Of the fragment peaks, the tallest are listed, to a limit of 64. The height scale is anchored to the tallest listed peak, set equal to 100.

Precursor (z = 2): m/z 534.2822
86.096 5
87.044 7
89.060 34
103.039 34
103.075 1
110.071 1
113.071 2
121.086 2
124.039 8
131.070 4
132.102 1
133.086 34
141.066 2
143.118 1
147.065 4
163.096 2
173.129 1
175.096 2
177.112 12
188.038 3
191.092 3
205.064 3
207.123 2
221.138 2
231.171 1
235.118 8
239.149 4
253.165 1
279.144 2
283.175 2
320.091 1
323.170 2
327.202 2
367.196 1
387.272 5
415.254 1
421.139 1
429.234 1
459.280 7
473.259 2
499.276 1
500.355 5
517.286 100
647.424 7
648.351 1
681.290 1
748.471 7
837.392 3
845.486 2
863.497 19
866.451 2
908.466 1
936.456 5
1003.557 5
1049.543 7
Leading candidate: GM[Oxidation]DTFIRVL
Probability correct: 0.99
Competing matches: none
Modifications: oxidation on M2; Formula: C47H78N12O14S; Intensity explained: 19%; Bond coverage: 7 of 8; Source protein: Protein virilizer homolog (VIRMA, Q69YN4); Organism: Homo sapiens
Ion assignments: immonium L/I = 86.096, y1 = 132.102, b2-CH4SO = 141.066, b2 = 205.064, y2 = 231.171, b3 = 320.091, y3 = 387.272, b4 = 421.139, y4 = 500.355, y5 = 647.424, b6 = 681.290, y6 = 748.471, b7 = 837.392, y7-H2O = 845.486, y7 = 863.497, a8 = 908.466, b8 = 936.456

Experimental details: Species: Homo sapiens. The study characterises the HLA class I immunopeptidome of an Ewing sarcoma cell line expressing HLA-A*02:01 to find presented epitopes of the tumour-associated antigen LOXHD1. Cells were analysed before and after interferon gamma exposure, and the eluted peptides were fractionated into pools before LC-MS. Conditions of this sample: run type: fraction series; strain: SK-N-MC expressing HLA-A*02:01; material: cells; health: Ewing sarcoma; treatment: untreated; extract: HLA class I peptides (bb7.2 immunoprecipitation); fraction: 3. Was there a digestion step? No, the peptides were measured without protease treatment. The measurements were made on Orbitrap Fusion.